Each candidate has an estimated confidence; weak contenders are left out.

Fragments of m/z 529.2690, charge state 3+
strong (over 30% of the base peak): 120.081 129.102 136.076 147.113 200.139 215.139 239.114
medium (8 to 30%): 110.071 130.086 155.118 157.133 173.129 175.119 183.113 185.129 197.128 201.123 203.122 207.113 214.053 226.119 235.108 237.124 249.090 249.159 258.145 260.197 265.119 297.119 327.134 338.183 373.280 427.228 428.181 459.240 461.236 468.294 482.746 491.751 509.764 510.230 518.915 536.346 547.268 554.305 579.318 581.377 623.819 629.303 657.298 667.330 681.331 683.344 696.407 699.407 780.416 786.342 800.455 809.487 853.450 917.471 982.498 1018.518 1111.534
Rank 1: THVGDFETYYILK
Confidence: high, 99%
Modified residues: none | Molecular formula: C75H108N16O22 | Error: +1.7 ppm | Bond coverage: 10 of 12 | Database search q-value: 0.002
What each peak is: 120.081 [Imm-F] | 136.076 [Imm-Y] | 147.113 [y1] | 129.102 [y1-H2O] | 239.114 [b2] | 510.230 [b5] | 110.071 [Imm-H] | 260.197 [y2] | 130.086 [y1-NH3] | 536.346 [y4] | 657.298 [b6] | 338.183 [b3] | 699.407 [y5] | 428.181 [int. TYY] | 800.455 [y6] | 373.280 [y3] | 629.303 [a6] | 786.342 [b7]

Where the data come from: Digested with trypsin. Recorded with HCD fragmentation (instrument: Orbitrap Exploris 480).